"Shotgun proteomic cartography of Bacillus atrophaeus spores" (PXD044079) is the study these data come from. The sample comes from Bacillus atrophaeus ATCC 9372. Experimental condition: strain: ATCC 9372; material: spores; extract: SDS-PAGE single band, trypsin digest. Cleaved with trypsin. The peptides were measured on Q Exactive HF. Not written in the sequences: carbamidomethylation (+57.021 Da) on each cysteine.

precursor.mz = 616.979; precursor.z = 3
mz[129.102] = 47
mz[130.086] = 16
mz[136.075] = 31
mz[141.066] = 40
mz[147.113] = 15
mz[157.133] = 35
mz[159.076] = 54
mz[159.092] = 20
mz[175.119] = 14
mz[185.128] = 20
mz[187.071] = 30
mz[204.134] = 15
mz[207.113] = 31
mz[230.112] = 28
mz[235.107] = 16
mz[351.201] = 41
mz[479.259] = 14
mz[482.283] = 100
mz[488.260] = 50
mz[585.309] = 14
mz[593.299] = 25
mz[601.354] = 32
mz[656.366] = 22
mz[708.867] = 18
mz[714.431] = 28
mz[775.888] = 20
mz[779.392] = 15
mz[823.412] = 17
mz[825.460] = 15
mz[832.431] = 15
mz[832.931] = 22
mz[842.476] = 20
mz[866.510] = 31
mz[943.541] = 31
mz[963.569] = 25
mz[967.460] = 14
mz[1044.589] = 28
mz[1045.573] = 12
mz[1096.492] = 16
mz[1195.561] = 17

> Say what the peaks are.
147.113 (y1 +K) | 204.134 (y2 +G) | 351.201 (y3 +F) | 488.260 (y4 +H) | 601.354 (y5 +I) | 714.431 (y6 +I) | 842.476 (y7 +Q) | 943.541 (y8 +T) | 1044.589 (y9 +T) | 187.071 (b2 +GE) | 823.412 (b14^2) | 129.102 (y1-H2O) | 130.086 (y1-NH3) | 825.460 (y7-NH3) | 708.867 (y12-NH3^2) | 159.076 (a2)

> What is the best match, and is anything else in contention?
GEQTQNFTTQIIHFGK
How sure: confident, 99%

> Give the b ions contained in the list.
b2 and b14.